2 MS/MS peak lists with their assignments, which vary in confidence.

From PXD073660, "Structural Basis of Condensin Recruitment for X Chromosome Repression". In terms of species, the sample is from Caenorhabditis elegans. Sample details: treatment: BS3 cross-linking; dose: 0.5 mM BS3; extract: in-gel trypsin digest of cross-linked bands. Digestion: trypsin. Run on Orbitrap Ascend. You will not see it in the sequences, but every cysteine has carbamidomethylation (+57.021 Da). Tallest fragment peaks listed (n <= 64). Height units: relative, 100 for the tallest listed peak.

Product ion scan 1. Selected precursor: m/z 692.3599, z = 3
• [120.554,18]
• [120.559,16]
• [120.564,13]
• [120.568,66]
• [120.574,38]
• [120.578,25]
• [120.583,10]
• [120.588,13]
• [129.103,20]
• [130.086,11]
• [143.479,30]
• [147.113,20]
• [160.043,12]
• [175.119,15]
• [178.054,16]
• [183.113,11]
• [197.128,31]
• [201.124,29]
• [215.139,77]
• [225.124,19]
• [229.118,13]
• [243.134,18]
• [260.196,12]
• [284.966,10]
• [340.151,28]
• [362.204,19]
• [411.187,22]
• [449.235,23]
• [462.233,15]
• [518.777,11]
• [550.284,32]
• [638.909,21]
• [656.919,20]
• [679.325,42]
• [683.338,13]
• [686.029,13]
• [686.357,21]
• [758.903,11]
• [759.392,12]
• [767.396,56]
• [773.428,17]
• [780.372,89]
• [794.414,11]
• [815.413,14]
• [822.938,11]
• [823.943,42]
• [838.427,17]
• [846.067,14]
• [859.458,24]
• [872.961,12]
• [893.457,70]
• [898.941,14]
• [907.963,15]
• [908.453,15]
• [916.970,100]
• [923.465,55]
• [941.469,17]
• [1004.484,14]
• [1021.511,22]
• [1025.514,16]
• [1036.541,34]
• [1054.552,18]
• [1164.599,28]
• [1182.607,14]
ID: ELDALNRELQLTETSSQK, favoured
Labelled peaks: y1 (147.11); y3 (362.20); y4 (449.24); y4^2 (225.12); y5 (550.28); y6 (679.33); y7 (780.37); y8 (893.46); y9 (1021.51); y13^2 (767.40); y14^2 (823.94); y15^2 (859.46); y16^2 (916.97); b2 (243.13); b8 (941.47); b9 (1054.55); b10 (1182.61); y1-18 (129.10); y1-17 (130.09); y9-17 (1004.48); y16-18^2 (907.96); y16-17^2 (908.45); b3-18 (340.15); b4-18 (411.19); b7-18 (794.41); b8-18 (923.47); b8-18^2 (462.23); b9-18 (1036.54); b9-18^2 (518.78); b10-18 (1164.60); a2 (215.14); parent-18^3 (686.36); int(LD-28) (201.12); int(LD) (229.12)

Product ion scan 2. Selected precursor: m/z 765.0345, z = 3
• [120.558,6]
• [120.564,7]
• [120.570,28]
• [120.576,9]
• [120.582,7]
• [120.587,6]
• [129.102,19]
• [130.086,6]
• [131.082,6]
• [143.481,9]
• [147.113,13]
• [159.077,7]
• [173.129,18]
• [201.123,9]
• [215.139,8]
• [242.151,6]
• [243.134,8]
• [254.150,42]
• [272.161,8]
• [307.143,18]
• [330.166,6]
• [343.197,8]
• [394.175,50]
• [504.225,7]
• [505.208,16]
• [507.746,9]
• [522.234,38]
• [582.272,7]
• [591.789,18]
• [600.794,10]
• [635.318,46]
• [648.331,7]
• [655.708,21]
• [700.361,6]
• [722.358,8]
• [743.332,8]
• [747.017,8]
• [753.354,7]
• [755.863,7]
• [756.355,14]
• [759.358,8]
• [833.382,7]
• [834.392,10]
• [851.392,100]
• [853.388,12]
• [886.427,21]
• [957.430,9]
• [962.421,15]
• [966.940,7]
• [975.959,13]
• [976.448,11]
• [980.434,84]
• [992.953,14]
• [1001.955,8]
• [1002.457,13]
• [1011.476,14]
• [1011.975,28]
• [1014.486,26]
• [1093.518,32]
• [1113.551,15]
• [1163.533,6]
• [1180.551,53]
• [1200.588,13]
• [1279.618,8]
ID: GTIANDKGEQVSIESEIQSCK, favoured
Labelled peaks: y1 (147.11); y2 (307.14); y3 (394.18); y4 (522.23); y5 (635.32); y7 (851.39); y8 (980.43); y9 (1093.52); y10 (1180.55); y11 (1279.62); y17^2 (975.96); y18^2 (1011.48); b2 (159.08); b3 (272.16); b4 (343.20); b7 (700.36); b9 (886.43); b10 (1014.49); b10^2 (507.75); b11 (1113.55); b12 (1200.59); b12^2 (600.79); y1-18 (129.10); y1-17 (130.09); y4-18 (504.23); y4-17 (505.21); y7-18 (833.38); y8-18 (962.42); y10-17 (1163.53); b3-18 (254.15); b12-18^2 (591.79); b13-18^2 (648.33); a2 (131.08); parent-17^3 (759.36); int(SI-28) (173.13); int(SI) (201.12); int(TI) (215.14); int(IQ) (242.15); int(IE) (243.13); int(SIE) (330.17); y18^2 iso1 (1011.98)